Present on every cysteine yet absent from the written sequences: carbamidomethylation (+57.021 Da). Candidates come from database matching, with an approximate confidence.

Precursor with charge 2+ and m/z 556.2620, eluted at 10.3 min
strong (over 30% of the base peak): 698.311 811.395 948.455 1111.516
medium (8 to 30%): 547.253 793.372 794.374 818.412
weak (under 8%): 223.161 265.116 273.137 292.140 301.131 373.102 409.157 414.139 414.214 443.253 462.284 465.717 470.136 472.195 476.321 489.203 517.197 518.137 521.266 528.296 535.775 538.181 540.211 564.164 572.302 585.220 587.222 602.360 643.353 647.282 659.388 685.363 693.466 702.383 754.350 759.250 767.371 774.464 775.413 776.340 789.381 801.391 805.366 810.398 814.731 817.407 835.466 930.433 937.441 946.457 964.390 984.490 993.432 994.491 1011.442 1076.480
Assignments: 698.311: y6, 811.395: y7 +L, 948.455: y8 +H, 301.131: b2 +YH, 414.214: b3 +L, 794.374: y7-NH3, 273.137: a2, 547.253: precursor-H2O^2, 1111.516: precursor
Putative peptide: YHLGTSYDR, probability 80% or none of these, probability 20%
Precursor neutral mass: 1110.509 Da

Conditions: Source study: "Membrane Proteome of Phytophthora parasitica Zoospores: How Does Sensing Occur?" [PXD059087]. Sample from Phytophthora nicotianae. Sample conditions: material: zoospore cell body membrane fraction; time: zoospore stage; medium: V8 liquid medium, then 2% water agar for 7 days, zoospores released in water; extract: membrane-enriched (Mem-PER), SDS-PAGE gel band in-gel tryptic digest. The peptides result from digestion with trypsin. Acquired on timsTOF Pro.